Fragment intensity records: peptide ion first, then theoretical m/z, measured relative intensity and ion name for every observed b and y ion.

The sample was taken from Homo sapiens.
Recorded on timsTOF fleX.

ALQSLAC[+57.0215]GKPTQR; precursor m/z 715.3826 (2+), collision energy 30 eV
313.187  4370 <b3>
501.278  10000 <y4>
686.394  8447 <y6>
744.371  3884 <b7>
846.425  2622 <y7>
917.462  5435 <y8>

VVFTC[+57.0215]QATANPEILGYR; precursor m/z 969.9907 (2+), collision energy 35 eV
395.204  10000 <y3>
447.260  6758 <b4>
508.288  7314 <y4>
621.372  3611 <y5>
735.349  9629 <b6>
806.387  8428 <b7>
847.467  3425 <y7>
907.434  5186 <b8>
961.510  5835 <y8>
978.471  6294 <b9>
1032.547  4075 <y9>
1092.514  7129 <b10>
1133.595  3889 <y10>
1204.632  2130 <y11>
1318.610  3240 <b12>

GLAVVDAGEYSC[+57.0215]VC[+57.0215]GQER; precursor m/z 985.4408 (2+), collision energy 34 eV
242.150  9434 <b3>
341.218  8682 <b4>
440.287  6133 <b5>
489.242  8774 <y4>
555.314  5190 <b6>
626.351  4905 <b7>
649.272  5474 <y5>
683.372  5190 <b8>
748.341  5000 <y6>
812.415  10000 <b9>
908.371  5850 <y7>
975.478  8682 <b10>
995.403  4529 <y8>
1062.510  5376 <b11>
1158.467  6792 <y9>
1222.541  3679 <b12>
1344.531  6509 <y11>

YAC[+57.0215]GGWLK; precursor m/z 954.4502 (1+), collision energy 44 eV
446.276  7837 <y3>
560.319  4226 <y5>
695.261  2474 <b6>
720.350  7939 <y6>
808.345  10000 <b7>

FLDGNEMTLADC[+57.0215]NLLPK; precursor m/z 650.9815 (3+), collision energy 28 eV
244.166  4561 <y2>
357.250  1969 <y3>
430.221  6270 <y7(2+)>
465.739  3367 <y8(2+)>
522.281  3833 <y9(2+)>
547.251  3367 <b5>
572.805  10000 <y10(2+)>
584.377  1295 <y5>
676.294  2849 <b6>
744.407  1917 <y6>
807.334  3938 <b7>
845.892  2900 <y15(2+)>
859.434  5801 <y7>
908.382  2124 <b8>
930.471  4663 <y8>
1021.466  3162 <b9>
1043.555  1969 <y9>
1092.503  1295 <b10>
1144.603  2539 <y10>
1207.530  2642 <b11>
1275.644  3367 <y11>
1481.604  3523 <b13>

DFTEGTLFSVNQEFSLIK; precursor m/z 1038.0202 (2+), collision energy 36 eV
460.313  5186 <y4>
493.193  3889 <b4>
550.214  7407 <b5>
607.381  10000 <y5>
651.262  3611 <b6>
736.424  4629 <y6>
764.346  6665 <b7>
864.483  1945 <y7>
911.415  8613 <b8>
978.525  926 <y8>
1077.594  4629 <y9>
1097.515  3333 <b10>
1164.626  4260 <y10>
1211.558  4814 <b11>
1311.694  3611 <y11>
1424.778  4260 <y12>

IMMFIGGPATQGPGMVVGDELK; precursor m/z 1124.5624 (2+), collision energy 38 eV
376.172  8291 <b3>
504.266  5127 <y4>
523.241  4614 <b4>
561.288  8203 <y5>
636.325  3674 <b5>
660.356  10000 <y6>
693.346  2991 <b6>
750.368  4272 <b7>
759.425  2136 <y7>
1019.505  1538 <b10>
1101.561  2478 <y11>
1498.757  1624 <y15>
1687.837  2222 <b17>

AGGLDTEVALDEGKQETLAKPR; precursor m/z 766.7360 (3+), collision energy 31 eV
400.267  1676 <y3>
414.198  2793 <b5>
471.304  3127 <y4>
471.772  3743 <y8(2+)>
515.246  4580 <b6>
584.388  2346 <y5>
628.852  3855 <y11(2+)>
644.289  2402 <b7>
686.365  5029 <y12(2+)>
742.907  5474 <y13(2+)>
743.357  1843 <b8>
778.426  5361 <y14(2+)>
814.478  6035 <y7>
827.960  4470 <y15(2+)>
892.481  4973 <y16(2+)>
914.452  503 <b18(2+)>
942.537  2402 <y8>
943.005  10000 <y17(2+)>
1000.518  8491 <y18(2+)>
1057.060  3127 <y19(2+)>
1085.571  1453 <y20(2+)>
1114.082  3018 <y21(2+)>
1256.696  2346 <y11>
1356.664  1787 <b14>

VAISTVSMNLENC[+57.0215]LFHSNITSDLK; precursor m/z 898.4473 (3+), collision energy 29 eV
371.229  9766 <b4>
472.277  4768 <b5>
507.764  10000 <y9(2+)>
563.304  1163 <y5>
571.345  5815 <b6>
658.377  2673 <b7>
717.856  7793 <y12(2+)>
774.877  9419 <y13(2+)>
789.417  7207 <b8>
895.941  5347 <y15(2+)>
903.460  4651 <b9>
952.962  5698 <y16(2+)>
1014.521  7441 <y9>
1018.482  9067 <y17(2+)>
1061.998  9419 <y18(2+)>
1111.533  6045 <y19(2+)>
1162.057  8022 <y20(2+)>
1205.573  7676 <y21(2+)>
1297.633  3140 <y23(2+)>

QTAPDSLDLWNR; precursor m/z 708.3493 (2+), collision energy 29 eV
289.162  5112 <y2>
301.151  5498 <b3>
475.241  10000 <y3>
513.230  2749 <b5>
588.325  4426 <y4>
703.352  5952 <y5>
713.346  4734 <b7>
816.436  1680 <y6>
828.373  4121 <b8>
903.468  6948 <y7>
1018.495  3970 <y8>
1115.548  9849 <y9>
1127.537  4121 <b10>
1186.585  5728 <y10>
1287.633  3435 <y11>

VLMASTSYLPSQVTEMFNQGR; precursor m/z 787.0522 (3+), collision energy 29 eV
360.199  4260 <y3>
474.242  3889 <y4>
491.724  10000 <y8(2+)>
603.317  8428 <b6>
605.288  3796 <y10(2+)>
621.310  6294 <y5>
690.349  6021 <b7>
697.330  8613 <y12(2+)>
752.351  6294 <y6>
835.404  5835 <y14(2+)>
853.412  4167 <b8>
878.920  5464 <y15(2+)>
881.393  2871 <y7>
966.496  2222 <b9>
972.960  7222 <y17(2+)>
982.441  8242 <y8>
1081.510  3982 <y9>
1209.568  833 <y10>
1278.640  5000 <b12>
1393.653  3704 <y12>

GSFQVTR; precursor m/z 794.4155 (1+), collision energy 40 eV
292.129  5400 <b3>
420.188  5288 <b4>
519.256  10000 <b5>
620.304  7358 <b6>
650.362  6436 <y5>